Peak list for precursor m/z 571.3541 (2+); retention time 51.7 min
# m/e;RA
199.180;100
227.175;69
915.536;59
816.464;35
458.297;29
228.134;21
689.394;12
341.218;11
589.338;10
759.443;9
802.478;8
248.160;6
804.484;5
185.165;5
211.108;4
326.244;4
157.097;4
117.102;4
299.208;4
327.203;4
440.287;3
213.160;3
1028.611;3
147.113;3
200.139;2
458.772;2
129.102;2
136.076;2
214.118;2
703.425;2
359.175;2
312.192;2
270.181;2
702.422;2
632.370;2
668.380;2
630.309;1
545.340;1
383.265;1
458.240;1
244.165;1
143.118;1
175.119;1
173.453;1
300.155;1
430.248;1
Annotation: {"y1-H2O": 129.10, "y1": 147.11, "int. VG": 157.10, "int. IV-CO": 185.17, "a2": 199.18, "int. IV": 213.16, "int. VGG": 214.12, "b2": 227.18, "int. GGI": 228.13, "y2": 248.16, "int. IVG": 270.18, "int. PIT": 312.19, "b3": 326.24, "int. IVGG": 327.20, "int. GGIM": 359.18, "b4": 383.27, "b5": 440.29, "y4": 458.30, "y5": 589.34, "y6": 702.42, "y7": 759.44, "y8": 816.46, "y9": 915.54, "y10": 1028.61}
Likeliest peptide: IIVGGIMPITK [secure]
Chemical formula: C53H96N12O13S
Cleavages seen: 9 of 10
Source protein: 4-deoxy-L-threo-5-hexosulose-uronate ketol-isomerase (kduI, Q46938)
Position in protein: 45-55

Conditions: Sample species: Escherichia coli. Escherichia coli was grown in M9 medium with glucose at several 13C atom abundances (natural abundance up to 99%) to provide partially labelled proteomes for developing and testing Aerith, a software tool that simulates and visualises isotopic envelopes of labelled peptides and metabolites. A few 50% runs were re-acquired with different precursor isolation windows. Sample conditions: material: cells; medium: M9 minimal medium with glucose; extract: TCA-acetone protein extract, FASP tryptic digest; treatment: 13C-glucose labelling; dose: 5% 13C atom abundance. Digestion protease: trypsin. MS instrument: Orbitrap Fusion | fragmentation: HCD.